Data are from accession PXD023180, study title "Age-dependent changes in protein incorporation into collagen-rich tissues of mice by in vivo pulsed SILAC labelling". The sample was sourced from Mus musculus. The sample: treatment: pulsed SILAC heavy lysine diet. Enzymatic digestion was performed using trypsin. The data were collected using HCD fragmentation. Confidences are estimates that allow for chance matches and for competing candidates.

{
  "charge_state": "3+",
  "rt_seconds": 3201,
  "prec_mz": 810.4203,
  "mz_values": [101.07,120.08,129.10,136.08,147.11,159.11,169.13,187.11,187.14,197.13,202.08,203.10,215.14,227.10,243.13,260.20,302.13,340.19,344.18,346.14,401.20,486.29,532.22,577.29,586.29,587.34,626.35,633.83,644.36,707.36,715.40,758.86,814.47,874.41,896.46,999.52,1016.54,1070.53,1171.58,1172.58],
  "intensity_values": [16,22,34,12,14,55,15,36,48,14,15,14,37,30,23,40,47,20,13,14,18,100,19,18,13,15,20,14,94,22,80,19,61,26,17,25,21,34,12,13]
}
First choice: SVDVTEKDPVTLECVVAGTPELK - 0.99
Formula: C105H177N25O38S; Precursor error: -0.7 ppm; Matched intensity: 90%; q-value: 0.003; Order not fixed by the main ion series: S1-V2, T5-D8, P9-V10, L12-E13, P20-E21
Peak labels: 129.10 y1-H2O | 147.11 y1 | 159.11 a2 | 169.13 PV-CO internal | 187.11 b2 | 187.14 TL-CO internal | 197.13 PV internal | 215.14 TL internal | 227.10 PE internal | 243.13 LE internal | 260.20 y2 | 302.13 b3 | 340.19 PEL internal | 344.18 TLE internal | 346.14 LEC internal | 401.20 b4 | 486.29 y4 | 577.29 b11-H2O++ | 586.29 b11++ | 587.34 y5 | 626.35 y6-H2O | 633.83 b12-H2O++ | 644.36 y6 | 707.36 b13++ | 715.40 y7 | 758.86 b14++ | 814.47 y8 | 874.41 b8 | 999.52 y10-NH3 | 1016.54 y10 | 1070.53 b10 | 1171.58 b11 | 1172.58 b11 isotope